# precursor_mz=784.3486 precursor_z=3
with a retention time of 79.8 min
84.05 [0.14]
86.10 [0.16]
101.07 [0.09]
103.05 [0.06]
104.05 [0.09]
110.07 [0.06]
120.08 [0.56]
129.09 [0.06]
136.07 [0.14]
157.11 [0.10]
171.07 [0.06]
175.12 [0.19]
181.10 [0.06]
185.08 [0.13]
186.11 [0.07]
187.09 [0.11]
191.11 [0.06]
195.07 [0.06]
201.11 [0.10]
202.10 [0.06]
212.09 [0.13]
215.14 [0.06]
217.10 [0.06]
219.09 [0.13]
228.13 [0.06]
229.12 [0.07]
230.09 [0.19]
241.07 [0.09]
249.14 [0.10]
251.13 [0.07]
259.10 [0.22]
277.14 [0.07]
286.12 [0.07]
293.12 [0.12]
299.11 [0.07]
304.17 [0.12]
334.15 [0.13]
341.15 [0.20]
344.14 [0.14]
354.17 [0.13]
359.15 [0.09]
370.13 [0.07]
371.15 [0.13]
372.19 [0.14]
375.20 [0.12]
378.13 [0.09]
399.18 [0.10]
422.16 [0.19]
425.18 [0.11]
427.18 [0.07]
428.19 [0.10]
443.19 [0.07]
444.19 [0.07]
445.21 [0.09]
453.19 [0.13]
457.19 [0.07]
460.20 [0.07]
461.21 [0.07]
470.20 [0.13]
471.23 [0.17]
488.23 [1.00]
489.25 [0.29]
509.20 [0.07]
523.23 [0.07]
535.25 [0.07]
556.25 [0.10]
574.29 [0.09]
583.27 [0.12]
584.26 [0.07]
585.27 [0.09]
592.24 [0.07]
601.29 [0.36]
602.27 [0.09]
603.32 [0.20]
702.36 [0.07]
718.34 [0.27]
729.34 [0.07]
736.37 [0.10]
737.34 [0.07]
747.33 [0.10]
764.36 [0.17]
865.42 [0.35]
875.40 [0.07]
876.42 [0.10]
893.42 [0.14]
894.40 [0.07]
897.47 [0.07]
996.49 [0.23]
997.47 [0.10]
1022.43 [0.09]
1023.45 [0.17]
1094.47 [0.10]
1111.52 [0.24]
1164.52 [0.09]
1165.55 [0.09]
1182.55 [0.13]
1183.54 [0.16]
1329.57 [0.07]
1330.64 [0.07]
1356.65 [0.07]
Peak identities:
ion	m/z
y1	175.12
y2	304.17
y3	375.20
y5	603.32
y6	718.34
y7	865.42
y8	996.49
y9	1111.52
y9^2	556.25
y10	1182.55
y11	1329.57
b3	359.15
b4	488.23
b5	601.29
b6	764.36
b7	893.42
b8	1022.43
y1-18	157.11
y9-17	1094.47
y10-18	1164.52
y10-17	1165.55
b3-18	341.15
b4-18	470.20
b5-18	583.27
b7-18	875.40
a1	101.07
a6	736.37
internal FAD	334.15
internal EEI-18	354.17
internal EEI	372.19
internal EEIY	535.25
L/I immonium	86.10
M immonium	104.05
F immonium	120.08
b5-18 13C	584.26
y10 13C	1183.54
Peptide: [Carbamidomethyl]-ATEEIYEEFADMFDDLAER
Certainty: weak, 55%
Lower-ranked matches: ATE[Carbamidomethyl]EIYEEFADMFDDLAER (very weak, 10%)
Observed mass: 2350.024 Da

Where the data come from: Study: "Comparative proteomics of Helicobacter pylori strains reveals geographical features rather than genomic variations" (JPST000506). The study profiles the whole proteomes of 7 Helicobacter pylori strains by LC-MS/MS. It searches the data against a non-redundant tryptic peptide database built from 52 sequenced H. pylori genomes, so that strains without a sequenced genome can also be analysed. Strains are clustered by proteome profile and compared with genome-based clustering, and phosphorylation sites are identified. Experimental condition: organism: Helicobacter pylori. Proteolytic enzyme: trypsin.